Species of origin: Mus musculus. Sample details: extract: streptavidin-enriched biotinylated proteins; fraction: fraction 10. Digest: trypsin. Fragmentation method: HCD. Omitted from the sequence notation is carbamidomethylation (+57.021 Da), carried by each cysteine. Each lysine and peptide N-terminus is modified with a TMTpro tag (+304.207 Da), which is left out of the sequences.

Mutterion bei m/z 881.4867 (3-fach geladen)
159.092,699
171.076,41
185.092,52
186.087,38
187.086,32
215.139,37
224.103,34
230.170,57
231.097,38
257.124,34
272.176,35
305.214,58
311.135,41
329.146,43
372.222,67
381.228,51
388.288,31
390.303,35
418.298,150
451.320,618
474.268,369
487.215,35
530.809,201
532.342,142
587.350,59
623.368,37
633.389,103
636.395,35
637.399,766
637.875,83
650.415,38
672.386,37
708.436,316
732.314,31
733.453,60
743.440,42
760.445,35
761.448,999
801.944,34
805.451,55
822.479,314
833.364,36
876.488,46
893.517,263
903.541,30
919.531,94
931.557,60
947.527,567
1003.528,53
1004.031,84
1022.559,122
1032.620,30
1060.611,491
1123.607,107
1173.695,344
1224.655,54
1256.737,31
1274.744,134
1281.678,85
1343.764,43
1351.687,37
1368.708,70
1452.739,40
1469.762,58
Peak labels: 761.448 -> b4, 637.399 -> y2, 159.092 -> imm W, 451.320 -> y1, 947.527 -> b5, 1060.611 -> b6, 1173.695 -> b7, 708.436 -> y3, 822.479 -> y4, 893.517 -> y5, 418.298 -> b1, 532.342 -> b2, 1274.744 -> b8, 1022.559 -> y6, 1123.607 -> y7, 633.389 -> b3, 919.531 -> a5, 1281.678 -> y9, 1368.708 -> y10, 733.453 -> a4, 1469.762 -> y11, 305.214 -> cleaved tag, 805.451 -> y4-NH3, 1224.655 -> y8, 876.488 -> y5-NH3, 1343.764 -> b9-H2O, 743.440 -> b4-H2O, 1452.739 -> y11-NH3, 231.097 -> int TE, 186.087 -> int AN, 215.139 -> int LT, 1351.687 -> y10-NH3, 390.303 -> a1, 257.124 -> int ANA, 1256.737 -> b8-H2O, 1032.620 -> a6
Best hit: INTQWLLTSGTTEANAWK
ID confidence: near certain
Next best: none
Modifications: only the fixed ones
Elemental formula: C107[13C]14H190N26[15N]4O35
Mass error: +0.8 ppm
Intensity explained: 80%
Protein's organism: Streptomyces avidinii
Precursor neutral mass: 2641.438 Da
Order not fixed by the main ion series: none